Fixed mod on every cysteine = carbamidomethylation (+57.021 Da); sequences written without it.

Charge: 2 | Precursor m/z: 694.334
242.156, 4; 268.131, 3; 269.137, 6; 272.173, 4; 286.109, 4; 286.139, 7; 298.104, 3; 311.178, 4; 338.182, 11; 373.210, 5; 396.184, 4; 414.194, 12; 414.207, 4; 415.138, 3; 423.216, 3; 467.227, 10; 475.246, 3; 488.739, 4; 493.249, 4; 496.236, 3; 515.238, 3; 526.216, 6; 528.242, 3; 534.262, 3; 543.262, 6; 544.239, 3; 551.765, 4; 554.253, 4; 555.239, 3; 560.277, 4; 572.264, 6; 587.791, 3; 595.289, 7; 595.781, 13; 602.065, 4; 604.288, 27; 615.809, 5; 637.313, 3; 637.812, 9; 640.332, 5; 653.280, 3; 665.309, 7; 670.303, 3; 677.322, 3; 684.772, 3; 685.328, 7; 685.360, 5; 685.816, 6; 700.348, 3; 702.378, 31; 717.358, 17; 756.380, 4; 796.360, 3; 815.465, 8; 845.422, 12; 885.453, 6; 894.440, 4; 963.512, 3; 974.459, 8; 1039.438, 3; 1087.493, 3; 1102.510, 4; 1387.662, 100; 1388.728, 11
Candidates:
  [Formyl]-GISQEQLHEYR [0.80]
  something unlisted [0.20]
Observed mass: 1386.653 Da
Assigned peaks: 1387.662 precursor; 604.288 y4; 717.358 y5; 414.194 b4; 845.422 y6; 338.182 y2; 467.227 y3; 974.459 y7; 595.289 y9(2+); 685.328 precursor-18(2+); 286.139 b3; 685.816 precursor-17(2+); 543.262 y8-17(2+); 526.216 b5-17; 396.184 b4-18; 414.207 y6-18(2+); 551.765 y8(2+); 1102.510 y8; 700.348 y5-17; 653.280 b6-18; 423.216 y6(2+); 268.131 b3-18

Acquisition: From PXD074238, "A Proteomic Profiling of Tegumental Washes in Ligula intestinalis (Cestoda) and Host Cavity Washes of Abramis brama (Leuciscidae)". The study characterises the host–parasite interface between Ligula intestinalis plerocercoids and their fish host, the common bream. Proteomes of tegumental washes from the parasite surface and of body cavity washes from infected and uninfected bream were compared, with each sample run in duplicate. Sample details: extract: PBS wash with protease inhibitors. The protease used was trypsin. The instrument used was timsTOF Pro.